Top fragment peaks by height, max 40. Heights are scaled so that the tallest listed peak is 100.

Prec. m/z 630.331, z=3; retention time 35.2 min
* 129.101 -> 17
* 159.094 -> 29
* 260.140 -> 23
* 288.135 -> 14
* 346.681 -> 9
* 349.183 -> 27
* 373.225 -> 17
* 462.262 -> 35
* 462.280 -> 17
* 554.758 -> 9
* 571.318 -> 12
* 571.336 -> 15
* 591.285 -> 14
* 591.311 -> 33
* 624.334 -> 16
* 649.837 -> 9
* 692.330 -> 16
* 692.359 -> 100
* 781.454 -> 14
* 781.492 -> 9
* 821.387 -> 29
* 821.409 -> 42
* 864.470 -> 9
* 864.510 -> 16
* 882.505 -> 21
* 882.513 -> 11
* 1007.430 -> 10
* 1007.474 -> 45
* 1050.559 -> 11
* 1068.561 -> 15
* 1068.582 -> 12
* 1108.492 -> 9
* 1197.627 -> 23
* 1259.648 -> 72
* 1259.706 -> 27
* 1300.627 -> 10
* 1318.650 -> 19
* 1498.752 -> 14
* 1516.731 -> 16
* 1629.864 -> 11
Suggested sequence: MKLPTPLTWETELSSR 98%
Intensity explained: 67%
Cleavages seen: 10 of 15
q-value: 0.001
Precursor neutral mass: 1887.971 Da
Residues whose order the peaks leave open: M1-K2, P4-T5, P6-L7, S14-R16
Fragment ions:
* 349.183 = y3
* 462.262 = y4
* 591.311 = y5
* 692.359 = y6
* 346.681 = y6^2
* 821.409 = y7
* 1007.474 = y8
* 554.758 = y9^2
* 1318.650 = y11
* 1516.731 = y13
* 1629.864 = y14
* 260.140 = b2
* 373.225 = b3
* 571.318 = b5
* 781.454 = b7
* 882.513 = b8
* 1068.582 = b9
* 1197.627 = b10
* 649.837 = b11^2
* 1300.627 = y11-18
* 1498.752 = y13-18
* 864.510 = b8-18
* 1050.559 = b9-18
* 624.334 = precursor-18^3
* 288.135 = int TW
* 159.094 = Imm-W

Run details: The sample comes from Opisthorchis viverrini. Sample conditions: material: 120k extracellular vesicles from adult worm excretory/secretory products; medium: RPMI 1640 with 1% glucose; extract: surface peptides (trypsin shaving). The enzyme used for digestion was trypsin. Mass spectrometer: TripleTOF 6600.